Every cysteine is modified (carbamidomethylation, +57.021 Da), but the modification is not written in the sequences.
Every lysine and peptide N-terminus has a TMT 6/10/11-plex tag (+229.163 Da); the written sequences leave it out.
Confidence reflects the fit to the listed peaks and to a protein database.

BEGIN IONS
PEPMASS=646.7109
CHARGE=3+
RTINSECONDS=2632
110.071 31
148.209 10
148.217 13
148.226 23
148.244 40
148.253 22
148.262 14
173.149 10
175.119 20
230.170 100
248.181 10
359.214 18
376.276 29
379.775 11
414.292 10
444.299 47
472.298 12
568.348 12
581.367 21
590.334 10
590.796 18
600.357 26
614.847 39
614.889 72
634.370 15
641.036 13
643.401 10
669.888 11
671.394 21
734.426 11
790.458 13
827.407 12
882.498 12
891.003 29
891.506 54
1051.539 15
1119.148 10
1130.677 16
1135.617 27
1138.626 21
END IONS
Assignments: 175.119 y1 +R, 379.775 y4 2+ +LLK, 444.299 y5 2+ +E, 1130.677 y8 +GAD, 634.370 y9 2+ +H, 669.888 y10 2+ +A, 790.458 y12 2+ +LQ, 359.214 b1 +E, 472.298 b2 +L, 600.357 b3 +Q, 671.394 b4 +A, 1051.539 b8, 590.796 b9 2+ +E, 882.498 b12 2+ +LLK, 643.401 a4, 641.036 parent-NH3 3+, 110.071 immonium H, 230.170 intact tag
Best hit: ELQAHGADELLKR 99%
Calculated mass: 1937.1100 Da; Share of listed intensity explained: 45%; Bond coverage: 8 of 12; Protein match: Arp2/3 complex 34 kDa subunit (ARPC2, A0ABI7YXA9); Location: 66-78; Species: Felis catus; Neutral mass: 1937.111 Da; Order not shown by the fragments: G6-D8, L10-K12

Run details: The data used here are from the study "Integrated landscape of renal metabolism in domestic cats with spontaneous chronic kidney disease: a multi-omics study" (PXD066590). Species sampled: Felis catus. Experimental condition: material: kidney cortex. The protein sample was treated with trypsin for digestion. For these measurements the instrument was Orbitrap Fusion Lumos.